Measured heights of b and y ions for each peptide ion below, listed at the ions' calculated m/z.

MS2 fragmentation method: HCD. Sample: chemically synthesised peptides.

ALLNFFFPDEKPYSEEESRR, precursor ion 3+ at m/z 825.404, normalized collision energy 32
175.119 150 y1
185.128 290 b2
298.213 80 b3
412.255 70 b4
418.252 30 y3
559.324 50 b5
576.768 100 y9^2
640.815 150 y10^2
705.336 529 y11^2
762.850 50 y12^2
805.380 40 y6
811.376 999 y13^2
853.461 40 b7
884.910 539 y14^2
958.445 819 y15^2
1031.979 370 y16^2
1072.497 40 b18^2
1089.000 390 y17^2
1145.542 200 y18^2
1152.528 90 y9

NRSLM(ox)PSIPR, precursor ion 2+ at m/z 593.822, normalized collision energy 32
175.119 480 y1
271.151 380 b2
272.172 579 y2
309.655 40 b5^2
358.183 120 b3
385.256 60 y3
401.697 80 b7^2
471.267 100 b4
472.288 60 y4
536.800 60 y9^2
569.341 999 y5
618.303 260 b5
716.376 140 y6
802.388 120 b7
829.460 100 y7
915.472 380 b8
916.492 460 y8
1012.524 60 b9

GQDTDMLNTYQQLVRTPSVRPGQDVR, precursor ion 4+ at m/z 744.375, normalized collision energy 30
175.119 60 y1
186.087 240 b2
274.187 999 y2
301.114 100 b3
402.162 40 b4
517.189 30 b5
667.033 30 y17^3
671.347 30 y6
700.715 100 y18^3
738.729 270 y19^3
776.424 240 y20^3
820.104 150 y21^3
858.447 170 y22^3
892.129 150 y23^3
930.471 280 y24^3
1152.574 20 b20^2
1201.100 70 b21^2

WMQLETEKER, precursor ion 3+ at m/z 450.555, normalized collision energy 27
175.119 100 y1
304.162 70 y2
318.127 40 b2
331.677 140 y5^2
396.198 40 y6^2
432.257 130 y3
452.740 220 y7^2
516.770 320 y8^2
561.299 90 y4
582.290 999 y9^2
662.347 230 y5
791.389 180 y6
904.473 260 y7

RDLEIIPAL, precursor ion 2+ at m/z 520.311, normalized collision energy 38
132.102 99 y1
203.139 121 y2
272.135 44 b2
300.192 615 y3
385.219 33 b3
413.276 11 y4
514.262 746 b4
627.346 999 b5
740.430 702 b6
837.483 11 b7
908.520 66 b8

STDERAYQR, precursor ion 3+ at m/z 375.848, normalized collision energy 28
175.119 70 y1
189.087 70 b2
303.178 30 y2
347.193 80 y5^2
411.714 719 y6^2
466.241 30 y3
469.228 999 y7^2
519.752 450 y8^2
537.278 50 y4